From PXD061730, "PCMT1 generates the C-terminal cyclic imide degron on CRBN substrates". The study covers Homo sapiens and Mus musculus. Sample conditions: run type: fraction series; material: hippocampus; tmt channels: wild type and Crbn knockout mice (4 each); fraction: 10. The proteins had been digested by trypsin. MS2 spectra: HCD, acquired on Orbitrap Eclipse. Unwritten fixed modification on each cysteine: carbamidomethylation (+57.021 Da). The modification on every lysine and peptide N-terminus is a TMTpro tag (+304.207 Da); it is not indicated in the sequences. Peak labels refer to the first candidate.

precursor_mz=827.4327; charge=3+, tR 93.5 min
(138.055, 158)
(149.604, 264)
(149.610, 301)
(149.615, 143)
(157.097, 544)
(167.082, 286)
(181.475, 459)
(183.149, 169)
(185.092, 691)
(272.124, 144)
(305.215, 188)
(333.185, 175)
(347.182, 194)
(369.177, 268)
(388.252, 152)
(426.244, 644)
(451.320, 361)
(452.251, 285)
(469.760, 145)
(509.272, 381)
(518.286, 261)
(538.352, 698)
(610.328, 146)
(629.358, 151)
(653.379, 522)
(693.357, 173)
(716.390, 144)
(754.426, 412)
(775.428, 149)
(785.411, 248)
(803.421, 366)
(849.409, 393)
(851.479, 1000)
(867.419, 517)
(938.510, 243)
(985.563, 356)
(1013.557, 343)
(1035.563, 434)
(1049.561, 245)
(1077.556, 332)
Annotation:
mz,ion
451.32,y1 +K
538.35,y2 +S
653.38,y3 +D
754.43,y4 +T
851.48,y5 +P
426.24,y5(2+)
938.51,y6 +S
469.76,y6(2+)
1035.56,y7 +P
518.29,y7(2+)
610.33,y9(2+) +PS
452.25,b1 +M[+15.9949]
509.27,b2 +G
693.36,b4 +PS
867.42,b6 +SS
1077.56,b8 +PI
629.36,b4-64
716.39,b5-64
803.42,b6-64
849.41,b6-18
1013.56,b8-64
1049.56,a8
157.10,int. PS-28
167.08,int. PS-18
185.09,int. PS
272.12,int. PSS
369.18,int. PSPS
305.22,intact tag
Best hit: M[+15.9949]GPSSSPIPSPSPSPTDSK
Posterior probability: 0.99
Mods: oxidation on M1
Elemental formula: C94[13C]14H176N22[15N]4O37S
Error: +0.0 ppm
Share of listed intensity explained: 79%
Bond coverage: 13 of 18
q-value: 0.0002
Observed mass: 2479.276 Da